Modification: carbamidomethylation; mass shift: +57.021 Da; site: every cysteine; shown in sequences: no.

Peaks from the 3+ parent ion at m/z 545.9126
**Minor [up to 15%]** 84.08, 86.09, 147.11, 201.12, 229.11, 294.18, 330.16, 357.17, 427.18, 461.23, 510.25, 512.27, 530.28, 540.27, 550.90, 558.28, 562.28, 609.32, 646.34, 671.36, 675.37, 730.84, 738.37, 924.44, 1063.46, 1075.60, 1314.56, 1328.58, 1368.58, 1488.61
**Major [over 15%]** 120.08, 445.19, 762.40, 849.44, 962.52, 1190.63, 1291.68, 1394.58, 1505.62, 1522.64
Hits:
1. IQDFLDQEVDTFK and a calcium ion in place of two protons (+37.947 Da), position not fixed by the fragments: probable, 90%
From protein: Thermosome subunit alpha (CPM_1359, A0A1N5VEY8)
Taxon: Cuniculiplasma divulgatum
Observed mass: 1634.716 Da
Annotated peaks: {"y(2) +FK": 294.18, "y(4) +DT": 510.25, "y(5) +V": 609.32, "y(6) +E": 738.37, "y(11)": 1394.58, "y(12) +Q": 1522.64, "b(3) +IQD": 357.17, "y(12)-NH3": 1505.62}

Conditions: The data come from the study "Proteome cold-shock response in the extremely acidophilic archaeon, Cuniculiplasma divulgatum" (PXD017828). The sample under study is from Cuniculiplasma divulgatum. Experimental condition: strain: S5 (JCM 30642T); material: cells; medium: modified DSMZ medium 88. Proteins were cut into peptides with trypsin.